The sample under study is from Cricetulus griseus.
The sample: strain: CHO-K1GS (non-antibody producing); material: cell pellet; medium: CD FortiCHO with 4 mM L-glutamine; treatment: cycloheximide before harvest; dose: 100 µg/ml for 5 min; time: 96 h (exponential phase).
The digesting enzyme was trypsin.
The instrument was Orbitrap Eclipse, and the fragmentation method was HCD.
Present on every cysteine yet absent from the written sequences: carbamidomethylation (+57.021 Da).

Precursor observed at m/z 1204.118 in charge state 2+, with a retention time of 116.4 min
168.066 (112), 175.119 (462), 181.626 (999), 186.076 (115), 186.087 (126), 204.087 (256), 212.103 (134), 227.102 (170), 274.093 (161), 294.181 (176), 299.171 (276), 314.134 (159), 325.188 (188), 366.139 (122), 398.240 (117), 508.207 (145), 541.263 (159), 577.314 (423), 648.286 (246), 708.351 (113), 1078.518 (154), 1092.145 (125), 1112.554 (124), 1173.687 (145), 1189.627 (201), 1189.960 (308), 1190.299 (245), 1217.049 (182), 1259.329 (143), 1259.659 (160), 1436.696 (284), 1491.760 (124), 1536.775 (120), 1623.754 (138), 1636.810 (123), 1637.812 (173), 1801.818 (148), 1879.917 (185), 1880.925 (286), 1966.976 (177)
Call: TALGVSELTVTDLFQAIDQEEK
Conf.: possible
Observed mass: 2406.221 Da
Fragment assignments: 325.188 = b4-18, 648.286 = y5, 1436.696 = y12, 1636.810 = y14, 1637.812 = y14+i